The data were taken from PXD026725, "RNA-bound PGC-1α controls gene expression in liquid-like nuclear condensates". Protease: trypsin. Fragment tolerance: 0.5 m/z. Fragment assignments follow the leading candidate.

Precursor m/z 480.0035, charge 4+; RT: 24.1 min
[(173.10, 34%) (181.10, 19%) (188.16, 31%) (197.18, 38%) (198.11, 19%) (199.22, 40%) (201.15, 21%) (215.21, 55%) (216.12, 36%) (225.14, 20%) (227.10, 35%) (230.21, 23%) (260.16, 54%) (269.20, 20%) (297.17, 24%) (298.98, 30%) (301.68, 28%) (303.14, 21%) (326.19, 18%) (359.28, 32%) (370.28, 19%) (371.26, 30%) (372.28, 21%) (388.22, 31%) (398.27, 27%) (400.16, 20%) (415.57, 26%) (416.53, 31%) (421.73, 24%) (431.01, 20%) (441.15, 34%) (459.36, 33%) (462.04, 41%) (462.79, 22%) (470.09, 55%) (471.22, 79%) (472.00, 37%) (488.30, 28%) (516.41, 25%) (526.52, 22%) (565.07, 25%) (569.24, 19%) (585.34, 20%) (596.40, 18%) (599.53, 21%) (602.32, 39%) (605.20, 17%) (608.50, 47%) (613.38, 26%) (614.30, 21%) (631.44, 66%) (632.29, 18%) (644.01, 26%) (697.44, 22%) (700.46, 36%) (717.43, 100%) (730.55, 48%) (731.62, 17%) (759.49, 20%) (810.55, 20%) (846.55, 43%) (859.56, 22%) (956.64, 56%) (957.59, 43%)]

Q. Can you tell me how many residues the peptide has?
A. Peptide length = 18 residues.

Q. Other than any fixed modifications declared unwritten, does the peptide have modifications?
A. No modifications to list.

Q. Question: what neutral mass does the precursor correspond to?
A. A neutral mass of 1915.985 Da follows from (m/z − 1.00728) × 4.

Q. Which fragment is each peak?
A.
260.16	y2
388.22	y3
516.41	y4
730.55	y6
859.56	y7
956.64	y8
565.07	y10++
608.50	y11++
846.55	b9
370.28	y3-H2O
297.17	b3-H2O
398.27	b4-H2O
188.16	a2
613.38	b6-H2O or y5-H2O
631.44	y5 or b6
644.01	y12++ or b13++
731.62	y6 isotope
957.59	y8 isotope

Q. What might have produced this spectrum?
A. NTVTQSASGDPEVDKKIK
Chance of being right: 99%

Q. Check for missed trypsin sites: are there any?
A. The missed-cleavage count is 2, with no cut after K15 and K16.

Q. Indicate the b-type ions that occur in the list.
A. b9.

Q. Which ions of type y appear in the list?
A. y2, y3, y4, y6, y7, y8, y10 and y11.